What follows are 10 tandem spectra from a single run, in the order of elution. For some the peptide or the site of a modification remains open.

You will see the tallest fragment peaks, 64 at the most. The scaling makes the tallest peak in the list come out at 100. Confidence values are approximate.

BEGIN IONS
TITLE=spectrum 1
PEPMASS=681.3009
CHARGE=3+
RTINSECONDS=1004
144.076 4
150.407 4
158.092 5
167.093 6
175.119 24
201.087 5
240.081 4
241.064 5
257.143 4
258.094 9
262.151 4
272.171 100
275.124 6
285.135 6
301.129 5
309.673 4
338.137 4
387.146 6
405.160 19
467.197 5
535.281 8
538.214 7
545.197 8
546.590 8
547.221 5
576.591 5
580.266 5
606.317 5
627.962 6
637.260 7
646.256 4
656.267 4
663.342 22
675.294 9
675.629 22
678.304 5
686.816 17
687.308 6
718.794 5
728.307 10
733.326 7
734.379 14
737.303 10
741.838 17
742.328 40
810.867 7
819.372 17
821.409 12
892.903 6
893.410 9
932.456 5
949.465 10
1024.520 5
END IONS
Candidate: C[Carbamidomethyl]PFHQGGH[Carbamidomethyl]DQSAGAGTTTR, probability 0.60; or C[Carbamidomethyl]PFHQGGHD[Carbamidomethyl]QSAGAGTTTR, probability 0.10
Same sequence; the site is what is uncertain.
Fragment matches, assuming the first: y15-NH3++ = 742.328; y1 = 175.119; y7 = 663.342; precursor-NH3+++ = 675.629; b3 = 405.160; y14++ = 686.816; y15-H2O++ = 741.838; y16++ = 819.372; y8 = 734.379; y9 = 821.409; y10 = 949.465; precursor-H2O+++ = 675.294; b2 = 258.094; y17++ iso1 = 893.410; y5 = 535.281; y16-NH3++ = 810.867; b9-H2O++ = 538.214; b3-H2O = 387.146; FH internal = 285.135; y17++ = 892.903; y18+++ = 627.962; y6 = 606.317; b9++ = 547.221; y10-NH3 = 932.456; b13++ = 718.794; y1-NH3 = 158.092; y14-NH3++ = 678.304; b11-NH3++ = 646.256; b2-H2O = 240.081

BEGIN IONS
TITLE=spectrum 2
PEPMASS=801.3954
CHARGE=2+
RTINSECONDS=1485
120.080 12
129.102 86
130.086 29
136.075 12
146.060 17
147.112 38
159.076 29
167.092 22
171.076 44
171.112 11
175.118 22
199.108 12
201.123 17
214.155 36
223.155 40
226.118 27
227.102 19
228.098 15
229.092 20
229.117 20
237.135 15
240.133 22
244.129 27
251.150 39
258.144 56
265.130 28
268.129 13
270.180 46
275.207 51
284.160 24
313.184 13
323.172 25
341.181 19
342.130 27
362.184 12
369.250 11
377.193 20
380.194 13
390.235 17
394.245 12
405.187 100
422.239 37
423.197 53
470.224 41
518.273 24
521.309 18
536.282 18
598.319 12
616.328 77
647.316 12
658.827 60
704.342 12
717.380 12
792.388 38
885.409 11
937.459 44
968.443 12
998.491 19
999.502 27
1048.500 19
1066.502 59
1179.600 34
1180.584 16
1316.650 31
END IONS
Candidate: [Carbamidomethyl]-EVHIEGYTPEDKK, probability 0.55; or E[Carbamidomethyl]VHIEGYTPEDKK, probability 0.10
Same sequence; the site is what is uncertain.
Fragment matches, assuming the first: b3-H2O = 405.187; y1-H2O = 129.102; y5 = 616.328; y11++ = 658.827; y9 = 1066.502; a2 = 258.144; b3 = 423.197; y2 = 275.207; y8 = 937.459; PEDK internal = 470.224; HI-CO internal = 223.155; HI internal = 251.150; y1 = 147.112; precursor-H2O++ = 792.388; y11 = 1316.650; y1-NH3 = 130.086; a1 = 159.076; DK internal = 244.129; PED internal = 342.130; b4-H2O = 518.273; PE internal = 227.102; y9-H2O = 1048.500; b4 = 536.282; y3 = 390.235; VH internal = 237.135; HIE internal = 380.194; b2-H2O = 268.129; y6 = 717.380; imm. Y = 136.075; b5-H2O = 647.316; y5-H2O = 598.319; b8-H2O = 968.443; b6-H2O = 704.342; TP internal = 199.108; HIE-H2O internal = 362.184; b7 = 885.409; TP-CO internal = 171.112

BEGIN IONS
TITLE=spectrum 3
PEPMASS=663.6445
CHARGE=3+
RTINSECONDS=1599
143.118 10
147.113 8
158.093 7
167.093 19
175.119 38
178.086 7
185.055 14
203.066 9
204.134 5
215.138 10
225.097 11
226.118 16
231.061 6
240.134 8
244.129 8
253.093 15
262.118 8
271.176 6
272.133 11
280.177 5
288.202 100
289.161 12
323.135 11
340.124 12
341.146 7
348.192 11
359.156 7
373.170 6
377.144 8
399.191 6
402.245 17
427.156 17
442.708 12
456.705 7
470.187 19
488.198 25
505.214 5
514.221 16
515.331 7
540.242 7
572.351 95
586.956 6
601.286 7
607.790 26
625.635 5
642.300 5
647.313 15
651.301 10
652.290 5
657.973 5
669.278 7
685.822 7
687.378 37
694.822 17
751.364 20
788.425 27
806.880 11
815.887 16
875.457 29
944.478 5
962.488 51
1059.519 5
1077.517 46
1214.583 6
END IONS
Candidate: DDKEISSHDSSTN[Deamidated]GLINR, probability 0.99
Modifications: deamidation on N13 | Elemental formula: C79H129N25O35 | Theoretical neutral mass: 1987.9083 Da | Backbone bonds with an ion: 16 of 17 | Protein: Glucose-6-phosphate isomerase (pgi, P0A6T2) | Order not fixed by the main ion series: none
Fragment matches: y5 = 572.351; y9 = 962.488; y10 = 1077.517; y1 = 175.119; y6 = 687.378; y8 = 875.457; y7 = 788.425; y11++ = 607.790; b4 = 488.198; y14++ = 751.364; b4-H2O = 470.187; SSHD internal = 427.156; y3 = 402.245; y13++ = 694.822; b9++ = 514.221; y15++ = 815.887; HD internal = 253.093; y2 = 289.161; SHD internal = 340.124; y15-H2O++ = 806.880; y2-NH3 = 272.133; SH internal = 225.097; y12++ = 651.301; a2 = 203.066; DK internal = 244.129; b8++ = 456.705; b3-H2O = 341.146; y13-H2O++ = 685.822; b3 = 359.156; y1-NH3 = 158.093; b5 = 601.286; y4 = 515.331; DKE internal = 373.170; y11 = 1214.583; b2 = 231.061; y16+++ = 586.956; b9-H2O++ = 505.214; precursor-NH3+++ = 657.973; y9-H2O = 944.478; y12-H2O++ = 642.300

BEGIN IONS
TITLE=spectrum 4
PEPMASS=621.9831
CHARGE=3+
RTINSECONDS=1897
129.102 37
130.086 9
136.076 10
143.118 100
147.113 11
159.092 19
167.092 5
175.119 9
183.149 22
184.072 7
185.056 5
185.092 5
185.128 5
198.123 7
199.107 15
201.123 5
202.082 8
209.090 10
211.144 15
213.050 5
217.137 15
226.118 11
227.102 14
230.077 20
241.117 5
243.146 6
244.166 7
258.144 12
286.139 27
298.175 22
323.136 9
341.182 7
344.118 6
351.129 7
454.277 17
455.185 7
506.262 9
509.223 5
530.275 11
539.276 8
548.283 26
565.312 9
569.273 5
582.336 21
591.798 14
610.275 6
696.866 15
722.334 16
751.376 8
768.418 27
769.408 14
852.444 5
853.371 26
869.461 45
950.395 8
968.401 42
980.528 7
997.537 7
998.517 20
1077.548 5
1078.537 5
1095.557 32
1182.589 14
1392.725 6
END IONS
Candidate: NDNKPLSPETWQH[Carbamidomethyl]LK, probability 0.75
Fragment matches: y6 = 869.461; y1-H2O = 129.102; y8 = 1095.557; y5 = 768.418; y8++ = 548.283; PLS internal = 298.175; y4 = 582.336; b2 = 230.077; imm. W = 159.092; y3 = 454.277; y11++ = 696.866; y9 = 1182.589; y9++ = 591.798; y1 = 147.113; y4-NH3 = 565.312; y1-NH3 = 130.086; a2 = 202.082; y8-H2O++ = 539.276; b7-H2O = 751.376; b4-NH3 = 455.185; b3 = 344.118; y11 = 1392.725; TWQH[Carbamidomethyl] internal = 610.275; WQH[Carbamidomethyl] internal = 509.223; b5 = 569.273; y8-H2O = 1077.548; b2-NH3 = 213.050

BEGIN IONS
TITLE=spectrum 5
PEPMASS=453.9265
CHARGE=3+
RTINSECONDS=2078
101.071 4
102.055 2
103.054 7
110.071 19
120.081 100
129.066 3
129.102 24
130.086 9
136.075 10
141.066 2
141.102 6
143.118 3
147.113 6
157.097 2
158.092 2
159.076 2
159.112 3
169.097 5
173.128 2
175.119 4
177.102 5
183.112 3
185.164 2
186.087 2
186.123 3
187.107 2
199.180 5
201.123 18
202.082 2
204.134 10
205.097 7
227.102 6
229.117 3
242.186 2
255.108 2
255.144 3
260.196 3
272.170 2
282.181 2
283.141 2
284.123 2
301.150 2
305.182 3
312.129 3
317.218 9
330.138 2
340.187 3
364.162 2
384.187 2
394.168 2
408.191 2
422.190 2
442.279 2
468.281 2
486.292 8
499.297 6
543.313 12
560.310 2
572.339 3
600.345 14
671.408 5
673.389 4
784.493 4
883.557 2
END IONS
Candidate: FGANSVLK[Carbamidomethyl]PEIK, probability 0.65; or FGANSVLKPE[Carbamidomethyl]IK, probability 0.05
Same sequence; the site is what is uncertain.
Fragment matches, assuming the first: imm. F = 120.081; y1-H2O = 129.102; y1-NH3 = 130.086; y4 = 486.292; b2 = 205.097; y1 = 147.113; y5 = 671.408; a2 = 177.102; y6 = 784.493; y2 = 260.196; PEI internal = 340.187; y7++ = 442.279; NSV internal = 301.150; GANS internal = 330.138; y2-H2O = 242.186; y4-H2O = 468.281; imm. E = 102.055; NSV-H2O internal = 283.141; y7 = 883.557

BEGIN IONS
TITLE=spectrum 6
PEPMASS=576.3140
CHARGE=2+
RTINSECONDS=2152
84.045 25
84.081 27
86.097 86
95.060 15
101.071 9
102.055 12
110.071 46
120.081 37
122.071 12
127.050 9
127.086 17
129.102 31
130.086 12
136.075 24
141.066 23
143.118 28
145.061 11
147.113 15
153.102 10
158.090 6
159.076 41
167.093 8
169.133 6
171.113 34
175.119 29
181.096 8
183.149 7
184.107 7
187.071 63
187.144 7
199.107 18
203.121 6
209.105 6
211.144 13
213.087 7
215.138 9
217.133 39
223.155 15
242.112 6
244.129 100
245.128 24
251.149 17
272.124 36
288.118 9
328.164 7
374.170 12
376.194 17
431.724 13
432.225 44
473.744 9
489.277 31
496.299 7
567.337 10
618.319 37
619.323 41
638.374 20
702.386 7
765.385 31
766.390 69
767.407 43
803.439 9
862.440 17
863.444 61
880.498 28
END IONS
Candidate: D[Carbamidomethyl]VIEAAHALR, probability 0.30; or [Carbamidomethyl]-DVIEAAHALR, probability 0.15
Same sequence; the site is what is uncertain.
Fragment matches, assuming the first: a2 = 244.129; imm. L/I = 86.097; imm. H = 110.071; y7 = 767.407; b2 = 272.124; y1 = 175.119; y8 = 880.498; imm. E-H2O = 84.045; y6 = 638.374; imm. E = 102.055; a1 = 145.061; y5 = 567.337; y4 = 496.299; y1-NH3 = 158.090

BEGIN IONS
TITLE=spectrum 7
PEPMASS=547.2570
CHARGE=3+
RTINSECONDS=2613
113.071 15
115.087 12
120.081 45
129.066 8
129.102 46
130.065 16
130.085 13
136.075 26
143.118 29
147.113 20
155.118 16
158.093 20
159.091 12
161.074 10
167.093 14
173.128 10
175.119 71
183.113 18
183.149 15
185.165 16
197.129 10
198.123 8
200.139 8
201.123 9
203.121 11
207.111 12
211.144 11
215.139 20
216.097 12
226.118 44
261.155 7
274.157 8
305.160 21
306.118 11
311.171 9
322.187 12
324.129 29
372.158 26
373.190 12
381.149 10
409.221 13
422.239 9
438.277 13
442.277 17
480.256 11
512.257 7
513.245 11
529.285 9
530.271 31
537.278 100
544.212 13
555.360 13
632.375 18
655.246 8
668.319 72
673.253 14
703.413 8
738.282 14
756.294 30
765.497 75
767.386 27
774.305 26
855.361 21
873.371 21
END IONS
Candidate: [Carbamidomethyl]-EHGYETVVMGASFR, probability 0.60; or EH[Carbamidomethyl]GYETVVMGASFR, probability 0.15
Same sequence; the site is what is uncertain.
Fragment matches, assuming the first: y5 = 537.278; y6 = 668.319; y1 = 175.119; imm. F = 120.081; b6-H2O = 756.294; b2 = 324.129; y7 = 767.386; b6 = 774.305; imm. Y = 136.075; y2-NH3 = 305.160; b7-H2O = 855.361; b7 = 873.371; y1-NH3 = 158.093; TV-H2O internal = 183.113; b5 = 673.253; b4 = 544.212; y3 = 409.221; y2 = 322.187; GAS internal = 216.097; y4 = 480.256; b2-H2O = 306.118; TV-CO internal = 173.128; b3 = 381.149; TV internal = 201.123; b5-H2O = 655.246; GA internal = 129.066

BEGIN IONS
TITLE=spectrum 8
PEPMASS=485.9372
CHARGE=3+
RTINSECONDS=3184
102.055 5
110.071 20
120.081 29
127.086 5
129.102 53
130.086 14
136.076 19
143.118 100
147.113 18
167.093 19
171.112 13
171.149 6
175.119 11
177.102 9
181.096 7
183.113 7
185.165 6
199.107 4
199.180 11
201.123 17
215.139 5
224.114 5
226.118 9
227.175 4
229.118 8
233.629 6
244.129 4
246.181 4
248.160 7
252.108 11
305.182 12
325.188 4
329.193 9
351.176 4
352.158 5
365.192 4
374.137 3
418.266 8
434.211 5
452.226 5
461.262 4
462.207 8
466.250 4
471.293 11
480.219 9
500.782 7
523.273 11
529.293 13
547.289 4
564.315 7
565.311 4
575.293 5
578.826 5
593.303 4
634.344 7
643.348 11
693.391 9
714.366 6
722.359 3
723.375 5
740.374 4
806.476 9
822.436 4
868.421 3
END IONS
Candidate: GIEVGH[Carbamidomethyl]IFQLGTK, probability 0.70
Fragment matches: a2 = 143.118; y1-H2O = 129.102; imm. F = 120.081; imm. H = 110.071; y1 = 147.113; y4-NH3++ = 201.123; y1-NH3 = 130.086; y9++ = 529.293; b2 = 171.112; y3 = 305.182; GH[Carbamidomethyl] internal = 252.108; y11++ = 643.348; y6 = 693.391; y7 = 806.476; EVGH[Carbamidomethyl] internal = 480.219; EV internal = 229.118; y4 = 418.266; y11-H2O++ = 634.344; y2 = 248.160; y8++ = 500.782; y10++ = 578.826; imm. E = 102.055; GH[Carbamidomethyl]-CO internal = 224.114; GH[Carbamidomethyl]I internal = 365.192; VGH[Carbamidomethyl] internal = 351.176

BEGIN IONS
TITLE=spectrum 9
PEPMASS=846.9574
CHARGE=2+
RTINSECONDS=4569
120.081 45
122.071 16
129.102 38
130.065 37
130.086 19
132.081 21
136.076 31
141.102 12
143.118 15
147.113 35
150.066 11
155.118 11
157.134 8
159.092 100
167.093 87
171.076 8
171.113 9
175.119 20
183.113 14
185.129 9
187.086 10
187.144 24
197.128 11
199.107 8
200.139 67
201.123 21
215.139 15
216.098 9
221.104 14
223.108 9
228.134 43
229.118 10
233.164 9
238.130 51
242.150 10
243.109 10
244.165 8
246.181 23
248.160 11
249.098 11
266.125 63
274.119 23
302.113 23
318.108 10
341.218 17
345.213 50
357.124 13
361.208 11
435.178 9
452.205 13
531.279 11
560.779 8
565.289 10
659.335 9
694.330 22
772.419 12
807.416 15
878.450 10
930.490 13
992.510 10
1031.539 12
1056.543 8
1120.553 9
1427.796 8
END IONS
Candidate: H[Carbamidomethyl]AWLELANQIVDVK, probability 0.45; or [Carbamidomethyl]-HAWLELANQIVDVK, probability 0.15
Same sequence; the site is what is uncertain.
Fragment matches, assuming the first: imm. W = 159.092; a1 = 167.093; b2 = 266.125; a2 = 238.130; y1-H2O = 129.102; y1 = 147.113; y2 = 246.181; b5 = 694.330; y1-NH3 = 130.086; QIV internal = 341.218; b6 = 807.416; b3 = 452.205; y3 = 361.208; b7 = 878.450; b4 = 565.289; b9 = 1120.553; y12 = 1427.796; b9++ = 560.779

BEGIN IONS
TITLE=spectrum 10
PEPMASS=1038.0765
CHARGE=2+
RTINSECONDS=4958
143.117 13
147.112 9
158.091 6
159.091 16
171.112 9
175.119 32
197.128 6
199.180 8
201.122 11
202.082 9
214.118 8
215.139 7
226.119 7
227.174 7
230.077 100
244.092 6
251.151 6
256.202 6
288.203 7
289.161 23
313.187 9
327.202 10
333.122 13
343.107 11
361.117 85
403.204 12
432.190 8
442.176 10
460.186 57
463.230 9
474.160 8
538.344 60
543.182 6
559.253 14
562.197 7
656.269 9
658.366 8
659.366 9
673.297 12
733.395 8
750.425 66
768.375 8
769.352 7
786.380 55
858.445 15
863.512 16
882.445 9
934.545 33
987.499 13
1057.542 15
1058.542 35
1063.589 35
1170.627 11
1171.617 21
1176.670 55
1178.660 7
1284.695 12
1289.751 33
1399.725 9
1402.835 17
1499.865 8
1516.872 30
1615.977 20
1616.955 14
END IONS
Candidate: [Carbamidomethyl]-DGMVVNLLLEAIPDLHLR, probability 0.20; or D[Carbamidomethyl]GMVVNLLLEAIPDLHLR, probability 0.10
Same sequence; the site is what is uncertain.
Fragment matches, assuming the first: b2 = 230.077; b3 = 361.117; y6 = 750.425; y4 = 538.344; b4 = 460.186; y10 = 1176.670; b7 = 786.380; y9 = 1063.589; y11 = 1289.751; y8 = 934.545; y1 = 175.119; y13 = 1516.872; y12 = 1402.835; y7 = 863.512; b5 = 559.253; a3 = 333.122; b6 = 673.297; b3-H2O = 343.107; b4-H2O = 442.176; VNL internal = 327.202; b6-NH3 = 656.269; VVN internal = 313.187; b8-NH3 = 882.445; a2 = 202.082; PDLH internal = 463.230; a4 = 432.190; y6-NH3 = 733.395; LL-CO internal = 199.180; y13-NH3 = 1499.865; b7-H2O = 768.375; VN internal = 214.118; LL internal = 227.174; y2 = 288.203; b7-NH3 = 769.352; y1-NH3 = 158.091; LH internal = 251.151

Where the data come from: Sampled organism(s): Escherichia coli. Enzymatic digestion was performed using trypsin. Recorded with HCD fragmentation (instrument: Q Exactive).